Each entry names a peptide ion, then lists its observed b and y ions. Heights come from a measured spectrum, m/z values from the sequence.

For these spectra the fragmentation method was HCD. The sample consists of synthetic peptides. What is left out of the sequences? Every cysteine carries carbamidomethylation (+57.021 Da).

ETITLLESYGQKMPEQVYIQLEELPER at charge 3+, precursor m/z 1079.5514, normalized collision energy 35
(175.12 : 54) = y1, (231.10 : 33) = b2, (304.16 : 3) = y2, (344.18 : 20) = b3, (401.21 : 100) = y3, (445.23 : 42) = b4
(514.30 : 77) = y4, (558.31 : 10) = b5, (643.34 : 40) = y5, (671.40 : 5) = b6, (772.38 : 61) = y6, (800.44 : 6) = b7
(885.47 : 63) = y7, (887.47 : 6) = b8, (1013.53 : 75) = y8, (1126.61 : 63) = y9, (1289.67 : 86) = y10, (1388.74 : 23) = y11
(1494.75 : 10) = b13, (1516.80 : 7) = y12, (1645.84 : 3) = y13, (1742.90 : 54) = y14, (1873.94 : 9) = y15

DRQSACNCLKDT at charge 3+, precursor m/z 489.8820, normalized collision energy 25
(120.07 : 23) = y1, (235.09 : 14) = y2, (244.12 : 7) = b4²⁺, (272.14 : 3) = b2, (279.64 : 15) = b5²⁺, (318.65 : 8) = y5²⁺
(359.65 : 10) = b6²⁺, (363.19 : 34) = y3, (375.68 : 9) = y6²⁺, (400.19 : 11) = b3, (416.67 : 11) = b7²⁺, (455.69 : 17) = y7²⁺
(476.27 : 37) = y4, (487.23 : 45) = b4, (496.69 : 27) = b8²⁺, (558.26 : 100) = b5, (617.28 : 3) = b10²⁺, (636.30 : 36) = y5
(674.79 : 60) = b11²⁺, (718.29 : 28) = b6, (750.35 : 51) = y6, (832.34 : 17) = b7, (910.38 : 22) = y7, (992.37 : 8) = b8
(1105.45 : 11) = b9

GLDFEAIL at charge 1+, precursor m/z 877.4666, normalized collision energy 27
(171.11 : 5) = b2, (245.19 : 4) = y2, (286.14 : 30) = b3, (445.27 : 2) = y4, (562.25 : 20) = b5, (633.29 : 100) = b6
(746.37 : 24) = b7

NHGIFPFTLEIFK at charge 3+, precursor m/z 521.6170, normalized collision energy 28
(147.11 : 5) = y1, (252.11 : 9) = b2, (285.15 : 1) = b5²⁺, (294.18 : 12) = y2, (309.13 : 8) = b3, (325.20 : 2) = y5²⁺
(333.67 : 30) = b6²⁺, (375.72 : 4) = y6²⁺, (407.21 : 2) = b7²⁺, (407.27 : 8) = y3, (422.21 : 32) = b4, (457.73 : 5) = b8²⁺
(497.78 : 22) = y8²⁺, (536.31 : 18) = y4, (569.28 : 100) = b5, (649.39 : 22) = y5, (666.34 : 3) = b6, (750.44 : 63) = y6
(813.40 : 10) = b7, (897.51 : 22) = y7, (914.45 : 3) = b8, (994.56 : 10) = y8

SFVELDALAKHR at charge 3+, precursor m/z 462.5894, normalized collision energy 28
(156.59 : 1) = y2²⁺, (175.12 : 7) = y1, (235.11 : 35) = b2, (256.16 : 1) = y4²⁺, (312.18 : 9) = y2, (312.70 : 1) = y5²⁺
(334.18 : 3) = b3, (348.22 : 7) = y6²⁺, (405.73 : 8) = y7²⁺, (440.27 : 6) = y3, (462.27 : 34) = y8²⁺, (463.22 : 1) = b4
(511.31 : 12) = y4, (526.80 : 55) = y9²⁺, (576.33 : 100) = y10²⁺, (624.39 : 6) = y5, (649.86 : 3) = y11²⁺, (695.43 : 6) = y6
(810.46 : 8) = y7, (923.54 : 6) = y8, (1052.58 : 1) = y9